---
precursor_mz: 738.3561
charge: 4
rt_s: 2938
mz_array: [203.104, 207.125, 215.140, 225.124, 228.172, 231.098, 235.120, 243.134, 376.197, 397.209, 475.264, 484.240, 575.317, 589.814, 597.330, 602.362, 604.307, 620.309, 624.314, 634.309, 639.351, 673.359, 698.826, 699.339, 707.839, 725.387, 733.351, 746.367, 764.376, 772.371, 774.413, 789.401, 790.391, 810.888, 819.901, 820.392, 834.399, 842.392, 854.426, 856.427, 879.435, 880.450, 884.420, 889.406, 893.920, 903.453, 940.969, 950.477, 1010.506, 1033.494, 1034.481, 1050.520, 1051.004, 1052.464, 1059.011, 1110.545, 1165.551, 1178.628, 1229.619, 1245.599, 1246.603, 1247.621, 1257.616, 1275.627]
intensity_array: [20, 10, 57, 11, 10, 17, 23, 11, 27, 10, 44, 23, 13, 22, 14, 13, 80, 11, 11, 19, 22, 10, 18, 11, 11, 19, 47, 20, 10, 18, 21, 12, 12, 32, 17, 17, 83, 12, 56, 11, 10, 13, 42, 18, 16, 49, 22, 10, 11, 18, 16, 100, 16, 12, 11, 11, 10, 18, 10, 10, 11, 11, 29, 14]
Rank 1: ELESSRPVETFPHEFLW(diox)TEEVNSR
Probability: 40%
Next best: something unlisted, probability 60%
Explained peaks:
376.197	y3
475.264	y4
604.307	y5
733.351	y6
834.399	y7
1052.464	y8
1165.551	y9
1246.603	y20++
243.134	b2
1275.627	b11
819.901	b14++
1059.011	b17++
225.124	b2-H2O
880.450	b8-H2O
1110.545	b10-H2O
1257.616	b11-H2O
746.367	b13-H2O++
810.888	b14-H2O++
884.420	b15-H2O++
940.969	b16-H2O++
215.140	a2
203.104	int. ET-CO
207.125	int. PH-CO
231.098	int. ET
235.120	int. PH
624.314	int. PHEFL
842.392	int. PHEFLW(diox)

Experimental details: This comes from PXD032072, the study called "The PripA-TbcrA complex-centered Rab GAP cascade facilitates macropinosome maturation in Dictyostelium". The sample originates from Dictyostelium discoideum. The enzyme used for digestion was trypsin. Mass spectrometer: Q Exactive. Fragmentation method: HCD.